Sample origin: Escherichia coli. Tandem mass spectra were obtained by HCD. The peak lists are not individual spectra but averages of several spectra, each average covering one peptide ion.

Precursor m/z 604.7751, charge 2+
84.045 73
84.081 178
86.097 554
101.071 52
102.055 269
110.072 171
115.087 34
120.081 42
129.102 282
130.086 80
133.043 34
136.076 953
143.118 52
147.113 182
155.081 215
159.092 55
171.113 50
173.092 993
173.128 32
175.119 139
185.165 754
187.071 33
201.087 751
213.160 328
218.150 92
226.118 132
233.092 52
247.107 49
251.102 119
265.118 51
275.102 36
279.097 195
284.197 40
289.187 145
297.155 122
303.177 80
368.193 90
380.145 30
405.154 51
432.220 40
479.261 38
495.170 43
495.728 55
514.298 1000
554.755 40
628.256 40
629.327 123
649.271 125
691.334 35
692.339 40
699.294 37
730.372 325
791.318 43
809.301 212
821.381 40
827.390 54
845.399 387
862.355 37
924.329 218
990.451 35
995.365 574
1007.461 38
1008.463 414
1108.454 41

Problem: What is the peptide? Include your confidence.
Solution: AEYDTDPQAAK - secure, 99%

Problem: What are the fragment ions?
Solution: {"147.113": "y1", "218.150": "y2", "289.187": "y3", "514.298": "y5", "629.327": "y6", "730.372": "y7", "845.399": "y8", "1008.463": "y9", "201.087": "b2", "129.102": "y1-H2O", "130.086": "y1-NH3", "827.390": "y8-H2O", "990.451": "y9-H2O", "495.728": "y9-H2O++", "173.092": "a2", "226.118": "PQ internal", "251.102": "YD-CO internal", "279.097": "YD internal", "297.155": "PQA internal", "368.193": "PQAA internal", "380.145": "YDT internal", "495.170": "YDTD internal", "84.045": "Imm-E-H2O", "84.081": "Imm-K-NH3", "101.071": "Imm-Q", "102.055": "Imm-E", "136.076": "Imm-Y"}

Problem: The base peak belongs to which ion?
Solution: m/z 514.298, ion y5, the last 5 residues (PQAAK), charge 1+.

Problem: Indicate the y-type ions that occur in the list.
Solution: y1, y2, y3, y5, y6, y7, y8 and y9.